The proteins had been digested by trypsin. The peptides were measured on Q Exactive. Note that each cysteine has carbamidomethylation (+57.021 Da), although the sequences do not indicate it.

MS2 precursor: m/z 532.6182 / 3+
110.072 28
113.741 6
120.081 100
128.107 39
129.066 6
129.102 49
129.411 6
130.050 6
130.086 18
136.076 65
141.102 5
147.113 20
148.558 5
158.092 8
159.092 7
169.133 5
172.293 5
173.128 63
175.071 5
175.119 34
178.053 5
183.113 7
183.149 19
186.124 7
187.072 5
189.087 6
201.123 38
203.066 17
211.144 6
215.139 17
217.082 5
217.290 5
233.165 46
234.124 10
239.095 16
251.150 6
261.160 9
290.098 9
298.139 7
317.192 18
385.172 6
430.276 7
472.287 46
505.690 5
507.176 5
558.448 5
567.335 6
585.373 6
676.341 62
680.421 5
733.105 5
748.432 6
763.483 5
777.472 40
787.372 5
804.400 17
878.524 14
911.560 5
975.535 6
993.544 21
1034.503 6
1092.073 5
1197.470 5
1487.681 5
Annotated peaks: 110.072 is Imm-H, 158.092 is y1-NH3+, 173.128 is a2+, 175.119 is y1+, 183.113 is b2-H2O+, 201.123 is b2+, 290.098 is internal SDS, 317.192 is y3+, 385.172 is b4-H2O+, 430.276 is y4+, 567.335 is y5+, 680.421 is y6+, 777.472 is y7+, 878.524 is y8+, 975.535 is y9-H2O+, 993.544 is y9+
Likeliest peptide: VTSDSLDTPLHIAAR
Posterior probability: 99%
Next best: none found
Modifications: none | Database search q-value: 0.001 | Order taken from the database: V1-T2, S3-L6